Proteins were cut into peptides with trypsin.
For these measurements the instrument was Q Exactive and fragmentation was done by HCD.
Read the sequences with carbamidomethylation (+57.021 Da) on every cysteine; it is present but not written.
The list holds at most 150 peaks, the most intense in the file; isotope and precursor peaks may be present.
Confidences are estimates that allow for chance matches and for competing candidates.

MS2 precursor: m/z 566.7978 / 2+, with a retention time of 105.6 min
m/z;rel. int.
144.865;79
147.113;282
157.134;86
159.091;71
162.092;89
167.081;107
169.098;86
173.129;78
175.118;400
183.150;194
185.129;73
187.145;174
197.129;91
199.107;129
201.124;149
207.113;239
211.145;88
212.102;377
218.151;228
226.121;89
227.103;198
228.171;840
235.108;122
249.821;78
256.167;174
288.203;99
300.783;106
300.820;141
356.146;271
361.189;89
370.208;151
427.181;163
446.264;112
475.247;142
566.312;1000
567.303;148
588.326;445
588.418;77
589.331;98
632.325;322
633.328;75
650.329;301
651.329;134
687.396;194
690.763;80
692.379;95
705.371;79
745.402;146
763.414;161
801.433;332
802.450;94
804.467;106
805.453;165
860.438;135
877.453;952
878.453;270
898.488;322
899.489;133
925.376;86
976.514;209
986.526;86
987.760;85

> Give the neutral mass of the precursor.
That works out to 1131.581 Da: (m/z − 1.00728) × 2.

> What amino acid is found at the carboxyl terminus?
Arginine, symbol R.

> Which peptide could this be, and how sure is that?
1. FSPNVLNWR, probability 0.99

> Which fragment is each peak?
175.118,y1
475.247,y3
588.326,y4
687.396,y5
801.433,y6
898.488,y7
235.108,b2
207.113,a2
159.091,imm. W
589.331,y4 iso1
899.489,y7 iso1